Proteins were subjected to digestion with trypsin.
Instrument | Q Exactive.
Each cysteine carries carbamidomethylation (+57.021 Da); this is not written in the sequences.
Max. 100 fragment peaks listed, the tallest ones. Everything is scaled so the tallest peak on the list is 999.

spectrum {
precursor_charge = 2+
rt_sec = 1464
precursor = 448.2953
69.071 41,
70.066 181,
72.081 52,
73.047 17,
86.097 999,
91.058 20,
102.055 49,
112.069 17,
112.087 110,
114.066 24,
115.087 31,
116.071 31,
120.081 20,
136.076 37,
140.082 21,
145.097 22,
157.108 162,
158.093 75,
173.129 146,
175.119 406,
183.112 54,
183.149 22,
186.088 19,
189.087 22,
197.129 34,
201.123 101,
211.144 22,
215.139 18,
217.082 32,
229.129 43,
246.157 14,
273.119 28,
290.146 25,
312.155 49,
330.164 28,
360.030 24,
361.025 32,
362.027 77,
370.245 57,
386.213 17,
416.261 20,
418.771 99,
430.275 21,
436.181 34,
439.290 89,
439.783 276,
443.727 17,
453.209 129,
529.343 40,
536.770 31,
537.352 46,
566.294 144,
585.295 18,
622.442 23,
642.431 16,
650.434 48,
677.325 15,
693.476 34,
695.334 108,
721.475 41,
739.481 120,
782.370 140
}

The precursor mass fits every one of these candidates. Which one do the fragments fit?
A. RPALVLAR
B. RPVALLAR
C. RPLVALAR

Answer: C, RPLVALAR. b and y ions with a match: 8 for A, 8 for B and 10 for C.

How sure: 0.99
Explained peaks: 175.119 is y1; 246.157 is y2; 430.275 is y4; 529.343 is y5; 642.431 is y6; 739.481 is y7; 370.245 is y7^2; 537.352 is b5; 650.434 is b6; 721.475 is b7; 157.108 is y1-H2O; 158.093 is y1-NH3; 229.129 is y2-NH3; 622.442 is a6; 693.476 is a7; 439.290 is precursor-H2O^2; 439.783 is precursor-NH3^2; 183.149 is PL-CO internal; 211.144 is PL internal; 70.066 is immonium P; 72.081 is immonium V; 86.097 is immonium L/I; 112.087 is immonium R-NH3
Probable co-eluting peptide: ISEIYDR [z=2] - 201.123 is b2; 290.146 is y2; 330.164 is b3; 453.209 is y3; 566.294 is y4; 695.334 is y5; 782.370 is y6